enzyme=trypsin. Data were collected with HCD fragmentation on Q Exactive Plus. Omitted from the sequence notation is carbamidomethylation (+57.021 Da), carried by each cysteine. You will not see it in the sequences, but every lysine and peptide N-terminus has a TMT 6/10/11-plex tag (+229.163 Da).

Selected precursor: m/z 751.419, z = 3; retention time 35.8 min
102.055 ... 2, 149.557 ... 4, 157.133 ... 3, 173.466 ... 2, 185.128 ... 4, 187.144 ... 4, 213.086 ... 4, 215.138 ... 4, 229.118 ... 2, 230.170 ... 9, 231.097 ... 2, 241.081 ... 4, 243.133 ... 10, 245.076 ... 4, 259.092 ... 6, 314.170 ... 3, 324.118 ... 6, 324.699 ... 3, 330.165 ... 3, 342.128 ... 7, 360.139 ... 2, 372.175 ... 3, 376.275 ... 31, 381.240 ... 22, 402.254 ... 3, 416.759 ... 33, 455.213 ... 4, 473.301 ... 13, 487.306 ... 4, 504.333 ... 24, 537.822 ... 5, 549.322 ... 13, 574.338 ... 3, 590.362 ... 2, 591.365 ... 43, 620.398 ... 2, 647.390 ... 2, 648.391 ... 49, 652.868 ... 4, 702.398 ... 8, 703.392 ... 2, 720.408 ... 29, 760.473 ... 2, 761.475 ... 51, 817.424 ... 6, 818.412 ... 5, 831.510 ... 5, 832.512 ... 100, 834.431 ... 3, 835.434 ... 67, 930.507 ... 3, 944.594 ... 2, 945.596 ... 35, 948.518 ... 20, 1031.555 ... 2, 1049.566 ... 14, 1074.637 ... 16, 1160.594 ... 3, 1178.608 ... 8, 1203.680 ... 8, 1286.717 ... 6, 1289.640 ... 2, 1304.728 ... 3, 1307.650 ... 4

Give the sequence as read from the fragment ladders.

Precursor record: m/z 751.419 | charge 3+ | neutral mass 2251.235 Da.

From a start of water plus a proton (19.018), the y ions read from the C-terminal end:
y1 376.275: +357.257 = K(+229.16)
y2 504.333: +128.058 = Q
y3 591.365: +87.032 = S
y4 720.408: +129.043 = E
y5 835.434: +115.026 = D
y6 948.518: +113.084 = L/I
y7 1049.566: +101.048 = T
y8 1178.608: +129.042 = E
y9 1307.650: +129.042 = E
From the final y ion to the whole peptide (MH+): 944.59 = an unread stretch

Stepping through the b ions from the N-terminus, beginning from a proton (1.007):
b2 402.254: +401.247 = perhaps A + T, after taking off the terminal +229.16 (order unknown)
b3 549.322: +147.068 = F
b4 648.391: +99.069 = V
b5 761.475: +113.084 = L/I
b6 832.512: +71.037 = A
b7 945.596: +113.084 = L/I
b8 1074.637: +129.041 = E
b9 1203.680: +129.043 = E
b10 1304.728: +101.048 = T

So far the sequence reads <gap 401.247>FVLALEETLDESQK, with masses in place of the unread parts. Any L could be I.

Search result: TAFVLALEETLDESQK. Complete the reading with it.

401.247 = [TMT6plex]-TA (calculated 401.248)
Peptide mass: 2251.235 Da (calculated).

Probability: 99%
Peak assignments: 102.055 (immonium E), 157.133 (int LA-CO), 185.128 (int LA), 187.144 (int TL-CO), 213.086 (int ET-H2O), 215.138 (int TL), 229.118 (int LD), 230.170 (whole tag), 231.097 (int ET), 241.081 (int EE-H2O), 243.133 (int LE), 245.076 (int DE), 259.092 (int EE), 314.170 (int ALE), 330.165 (int TLD), 342.128 (int EET-H2O), 360.139 (int EET), 372.175 (int LEE), 376.275 (y1), 402.254 (b2), 487.306 (y2-NH3), 504.333 (y2), 549.322 (b3), 574.338 (y3-NH3), 591.365 (y3), 620.398 (a4), 648.391 (b4), 702.398 (y4-H2O), 720.408 (y4), 761.475 (b5), 817.424 (y5-H2O), 818.412 (y5-NH3), 832.512 (b6), 835.434 (y5), 930.507 (y6-H2O), 945.596 (b7), 948.518 (y6), 1031.555 (y7-H2O), 1049.566 (y7), 1074.637 (b8), 1160.594 (y8-H2O), 1178.608 (y8), 1203.680 (b9), 1286.717 (b10-H2O), 1289.640 (y9-H2O), 1304.728 (b10), 1307.650 (y9)